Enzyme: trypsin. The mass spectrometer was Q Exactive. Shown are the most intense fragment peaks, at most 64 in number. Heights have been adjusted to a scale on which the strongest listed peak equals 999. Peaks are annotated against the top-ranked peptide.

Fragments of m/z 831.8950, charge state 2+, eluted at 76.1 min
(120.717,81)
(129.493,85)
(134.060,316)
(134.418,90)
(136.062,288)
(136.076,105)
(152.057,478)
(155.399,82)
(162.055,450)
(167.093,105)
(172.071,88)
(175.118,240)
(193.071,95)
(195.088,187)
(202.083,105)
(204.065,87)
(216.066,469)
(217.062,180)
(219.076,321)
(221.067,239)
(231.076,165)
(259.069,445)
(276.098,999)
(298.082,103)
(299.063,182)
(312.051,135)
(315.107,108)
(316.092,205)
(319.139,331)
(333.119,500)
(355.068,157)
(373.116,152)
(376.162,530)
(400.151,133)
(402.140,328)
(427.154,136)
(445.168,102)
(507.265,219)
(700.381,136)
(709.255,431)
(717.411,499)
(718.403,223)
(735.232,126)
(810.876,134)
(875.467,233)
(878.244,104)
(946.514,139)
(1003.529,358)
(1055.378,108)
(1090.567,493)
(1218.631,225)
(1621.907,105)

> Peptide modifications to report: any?
No modification to report.

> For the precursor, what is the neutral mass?
Subtract 1.00728 from the m/z and multiply the result by 2: 1661.775 Da.

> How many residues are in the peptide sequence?
Number of residues: 18.

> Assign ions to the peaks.
y1 +R: 175.118
y4 +GFQ: 507.265
y6 +PI: 717.411
y8 +GT: 875.467
y9 +A: 946.514
y10 +G: 1003.529
y11 +S: 1090.567
y12 +Q: 1218.631
b3 +GSG: 202.083
b6 +DGA: 445.168
y6-17: 700.381
b6-18: 427.154

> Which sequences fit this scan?
GSGDGAQSGAGTPIGFQR (confidence 99%)

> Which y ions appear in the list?
y1, y4, y6, y8, y9, y10, y11 and y12.

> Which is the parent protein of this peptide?
NAD-specific glutamate dehydrogenase (AFUA_2G06000, Q4WHB4, Aspergillus fumigatus), residues 30 to 47.

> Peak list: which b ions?
b3 and b6.